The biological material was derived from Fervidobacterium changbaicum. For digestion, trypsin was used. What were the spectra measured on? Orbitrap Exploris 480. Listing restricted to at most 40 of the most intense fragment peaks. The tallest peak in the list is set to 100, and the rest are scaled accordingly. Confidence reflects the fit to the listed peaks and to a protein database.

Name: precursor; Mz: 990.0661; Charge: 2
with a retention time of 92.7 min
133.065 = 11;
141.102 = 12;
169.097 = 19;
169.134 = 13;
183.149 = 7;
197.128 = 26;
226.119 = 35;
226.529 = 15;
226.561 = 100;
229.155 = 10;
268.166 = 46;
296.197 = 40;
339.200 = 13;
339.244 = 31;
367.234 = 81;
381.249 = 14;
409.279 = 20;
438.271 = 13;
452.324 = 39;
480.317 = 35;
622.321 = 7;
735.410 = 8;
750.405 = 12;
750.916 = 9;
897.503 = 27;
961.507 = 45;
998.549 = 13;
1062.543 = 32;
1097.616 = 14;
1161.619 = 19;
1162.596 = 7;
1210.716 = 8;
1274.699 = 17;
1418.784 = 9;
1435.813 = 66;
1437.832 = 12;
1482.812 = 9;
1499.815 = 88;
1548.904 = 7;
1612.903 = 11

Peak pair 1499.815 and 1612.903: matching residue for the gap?
Here the gap is 113.088, a match for leucine or isoleucine (L/I) with its residue mass of 113.084.

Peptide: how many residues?
The peptide is 18 residues long.

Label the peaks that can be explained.
1499.815 (y13) | 367.234 (b4) | 1435.813 (y13-CH4SO) | 268.166 (b3) | 961.507 (y8) | 296.197 (internal PVV) | 452.324 (a5) | 480.317 (b5) | 226.119 (internal PQ) | 1062.543 (y9) | 897.503 (y16-NH3(2+)) | 197.128 (internal PV) | 409.279 (internal PVVL) | 169.097 (b2) | 1161.619 (y10) | 1274.699 (y11) | 1097.616 (y10-CH4SO) | 438.271 (internal VLPQ) | 169.134 (internal PV-CO) | 339.200 (internal LPQ) | 998.549 (y9-CH4SO) | 750.405 (y13(2+)) | 141.102 (a2) | 1612.903 (y14) | 735.410 (y6) | 1548.904 (y14-CH4SO) | 622.321 (y5)

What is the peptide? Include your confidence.
APVVLPQIVTPELTNM[Oxidation]LK, firm

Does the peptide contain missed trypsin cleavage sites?
None were missed.

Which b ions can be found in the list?
b2, b3, b4 and b5.